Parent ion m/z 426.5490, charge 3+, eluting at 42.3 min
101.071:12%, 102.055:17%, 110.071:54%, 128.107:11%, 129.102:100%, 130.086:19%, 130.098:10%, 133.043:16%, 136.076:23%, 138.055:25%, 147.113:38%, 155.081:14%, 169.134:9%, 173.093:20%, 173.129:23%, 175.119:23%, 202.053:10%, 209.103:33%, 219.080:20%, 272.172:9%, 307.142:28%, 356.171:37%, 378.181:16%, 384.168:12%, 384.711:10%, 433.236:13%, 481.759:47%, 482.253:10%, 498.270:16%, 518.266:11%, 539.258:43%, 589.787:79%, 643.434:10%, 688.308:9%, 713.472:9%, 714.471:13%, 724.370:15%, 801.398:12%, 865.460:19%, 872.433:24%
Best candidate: VTDRPSMIAC[+57.0215]K
Match confidence: 99%
Modified residues: carbamidomethylation on C10
Elemental formula: C52H92N16O17S2
Precursor error: -1.3 ppm
Matched intensity: 39%
Neutral mass: 1276.625 Da
Order taken from the database: D3-I8
Fragment annotation:
101.071:12% (n/a), 102.055:17% (n/a), 110.071:54% (n/a), 128.107:11% (n/a), 129.102:100% (y(1)-H2O), 130.086:19% (y(1)-NH3), 130.098:10% (n/a), 133.043:16% (C(cam) immonium), 136.076:23% (n/a), 138.055:25% (n/a), 147.113:38% (y(1)), 155.081:14% (n/a), 169.134:9% (n/a), 173.093:20% (n/a), 173.129:23% (a(2)), 175.119:23% (n/a), 202.053:10% (n/a), 209.103:33% (n/a), 219.080:20% (n/a), 272.172:9% (n/a), 307.142:28% (y(2)), 356.171:37% (n/a), 378.181:16% (y(3)), 384.168:12% (n/a), 384.711:10% (n/a), 433.236:13% (n/a), 481.759:47% (n/a), 482.253:10% (n/a), 498.270:16% (n/a), 518.266:11% (n/a), 539.258:43% (y(9)(2+)), 589.787:79% (y(10)(2+)), 643.434:10% (n/a), 688.308:9% (n/a), 713.472:9% (n/a), 714.471:13% (n/a), 724.370:15% (n/a), 801.398:12% (n/a), 865.460:19% (n/a), 872.433:24% (n/a)

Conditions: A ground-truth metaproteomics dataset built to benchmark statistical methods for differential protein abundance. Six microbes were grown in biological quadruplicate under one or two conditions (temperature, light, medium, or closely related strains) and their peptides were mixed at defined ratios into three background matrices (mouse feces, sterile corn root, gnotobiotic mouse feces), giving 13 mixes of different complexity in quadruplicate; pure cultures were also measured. Digestion was done with trypsin. Mass spectrometer Orbitrap Exploris 480, fragmentation HCD.